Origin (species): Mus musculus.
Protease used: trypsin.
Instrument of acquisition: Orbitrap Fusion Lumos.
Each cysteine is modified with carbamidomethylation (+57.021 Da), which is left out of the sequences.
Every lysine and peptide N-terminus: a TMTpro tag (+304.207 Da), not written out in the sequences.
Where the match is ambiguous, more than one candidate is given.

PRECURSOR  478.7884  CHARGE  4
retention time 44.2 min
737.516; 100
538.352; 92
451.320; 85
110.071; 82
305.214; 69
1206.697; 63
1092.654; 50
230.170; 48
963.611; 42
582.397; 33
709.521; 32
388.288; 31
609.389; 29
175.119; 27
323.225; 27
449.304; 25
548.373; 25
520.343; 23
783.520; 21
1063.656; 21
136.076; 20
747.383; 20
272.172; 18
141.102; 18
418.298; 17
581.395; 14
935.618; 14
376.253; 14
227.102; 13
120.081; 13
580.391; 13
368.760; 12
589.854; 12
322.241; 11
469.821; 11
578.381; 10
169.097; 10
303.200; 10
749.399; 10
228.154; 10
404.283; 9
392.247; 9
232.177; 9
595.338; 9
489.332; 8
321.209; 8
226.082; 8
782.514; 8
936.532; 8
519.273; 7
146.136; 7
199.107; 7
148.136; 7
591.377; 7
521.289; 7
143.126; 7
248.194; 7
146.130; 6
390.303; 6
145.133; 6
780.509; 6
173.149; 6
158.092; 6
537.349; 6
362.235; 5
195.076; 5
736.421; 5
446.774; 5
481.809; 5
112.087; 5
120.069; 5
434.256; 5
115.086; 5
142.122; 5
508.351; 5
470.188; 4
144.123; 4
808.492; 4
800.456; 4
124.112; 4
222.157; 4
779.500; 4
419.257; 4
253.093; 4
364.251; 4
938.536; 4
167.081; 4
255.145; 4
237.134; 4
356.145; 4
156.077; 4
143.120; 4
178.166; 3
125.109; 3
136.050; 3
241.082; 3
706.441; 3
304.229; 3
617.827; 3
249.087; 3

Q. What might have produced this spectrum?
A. KPEENPASK (0.99)

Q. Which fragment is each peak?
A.
451.320,y1
538.352,y2
609.389,y3
706.441,y4
737.516,b1
963.611,b3
1092.654,b4
1206.697,b5
520.343,y2-H2O
591.377,y3-H2O
595.338,b5-NH3++
709.521,a1
935.618,a3
356.145,int(PEE)
470.188,int(PEEN)
305.214,intact tag